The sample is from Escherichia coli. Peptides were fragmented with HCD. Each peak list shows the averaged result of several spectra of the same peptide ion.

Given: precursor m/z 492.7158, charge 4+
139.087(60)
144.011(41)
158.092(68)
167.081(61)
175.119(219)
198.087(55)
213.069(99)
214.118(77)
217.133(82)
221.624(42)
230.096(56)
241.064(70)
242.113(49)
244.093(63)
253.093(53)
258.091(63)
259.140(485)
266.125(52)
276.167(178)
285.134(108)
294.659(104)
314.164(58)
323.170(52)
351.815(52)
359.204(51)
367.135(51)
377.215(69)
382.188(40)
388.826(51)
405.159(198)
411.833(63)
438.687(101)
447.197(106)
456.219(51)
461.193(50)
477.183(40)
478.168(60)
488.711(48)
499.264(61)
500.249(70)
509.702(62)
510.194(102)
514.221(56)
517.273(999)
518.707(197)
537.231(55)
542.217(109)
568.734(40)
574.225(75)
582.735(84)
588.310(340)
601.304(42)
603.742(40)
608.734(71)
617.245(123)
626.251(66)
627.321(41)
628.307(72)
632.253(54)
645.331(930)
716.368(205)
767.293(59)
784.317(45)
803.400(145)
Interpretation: C[Pyro-carbamidomethyl]PFHQGGHDQSAGAGTTTR
Conf.: 90%
Matched intensity: 64%
Backbone bonds with an ion: 7 of 18
What each peak is:
517.273: y5-H2O
645.331: y7-H2O
259.140: y2-NH3
588.310: y6-H2O
175.119: y1
716.368: y8-H2O
276.167: y2
803.400: y9-H2O
285.134: FH internal
294.659: y6-H2O++
510.194: b9++
213.069: a2
574.225: b10++
608.734: b11-H2O++
241.064: b2
377.215: y3
158.092: y1-NH3
244.093: DQ internal
767.293: b7
253.093: HD internal
323.170: y7-H2O++
266.125: HQ internal
367.135: GGHD internal
359.204: y3-H2O
382.188: PFH internal